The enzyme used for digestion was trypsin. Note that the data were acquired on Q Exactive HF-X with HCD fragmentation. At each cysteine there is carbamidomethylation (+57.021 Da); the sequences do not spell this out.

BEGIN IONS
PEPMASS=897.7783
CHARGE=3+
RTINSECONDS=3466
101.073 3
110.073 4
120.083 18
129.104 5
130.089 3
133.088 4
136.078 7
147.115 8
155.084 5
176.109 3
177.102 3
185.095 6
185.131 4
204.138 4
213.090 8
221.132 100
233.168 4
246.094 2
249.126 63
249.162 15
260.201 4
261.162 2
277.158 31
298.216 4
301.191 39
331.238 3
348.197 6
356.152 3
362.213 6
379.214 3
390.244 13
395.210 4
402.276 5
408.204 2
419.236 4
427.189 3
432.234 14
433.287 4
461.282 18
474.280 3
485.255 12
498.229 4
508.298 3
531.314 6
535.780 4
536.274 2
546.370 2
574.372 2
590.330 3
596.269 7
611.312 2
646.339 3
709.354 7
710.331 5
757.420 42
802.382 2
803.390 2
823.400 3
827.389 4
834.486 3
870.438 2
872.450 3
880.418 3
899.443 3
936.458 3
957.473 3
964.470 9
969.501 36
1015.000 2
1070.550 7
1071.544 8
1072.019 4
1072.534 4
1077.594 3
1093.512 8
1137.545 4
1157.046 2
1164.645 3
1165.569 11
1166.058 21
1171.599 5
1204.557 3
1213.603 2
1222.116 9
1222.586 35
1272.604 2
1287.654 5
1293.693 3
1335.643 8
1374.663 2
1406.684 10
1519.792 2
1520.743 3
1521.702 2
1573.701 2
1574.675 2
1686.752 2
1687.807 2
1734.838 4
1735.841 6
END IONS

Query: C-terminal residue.
Lysine, i.e. K.

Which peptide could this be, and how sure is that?
TFLGMNGVHPDFGFTTPDPEEAALK, very high, 99%

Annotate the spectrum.
221.132 (a2+), 249.126 (b2+), 757.420 (y7+), 969.501 (y9+), 120.083 (imm. F), 485.255 (y9++), 147.115 (y1+), 1071.544 (y10+ 13C), 213.090 (internal PD), 1070.550 (y10+), 362.213 (b3+), 185.095 (internal PD-CO), 1735.841 (y16+ 13C), 402.276 (y4+), 129.104 (y1-H2O+), 1171.599 (y11+), 1734.838 (y16+), 110.073 (imm. H), 260.201 (y2+), 185.131 (internal AL), 535.780 (y10++), 419.236 (b4+), 233.168 (internal FL-CO), 498.229 (internal PEEAA), 331.238 (y3+), 379.214 (y7++), 356.152 (internal PEE), 130.089 (y1-NH3+), 957.473 (b9+), 872.450 (y8+), 936.458 (y17++), 427.189 (internal PEEA), 611.312 (internal PEEAAL), 803.390 (b8-NH3+), 408.204 (internal NGVH), 1157.046 (y22-NH3++), 261.162 (internal FL), 802.382 (b15-H2O++), 246.094 (internal MN)
Likely co-fragmented peptide: YLIAIEEGNFDVMPGK (2+), giving 204.138 (y2+), 277.158 (b2+), 301.191 (y3+), 390.244 (b3+), 432.234 (y4+), 461.282 (b4+), 574.372 (b5+), 964.470 (y9+), 1093.512 (y10+), 1335.643 (y12+), 1406.684 (y13+)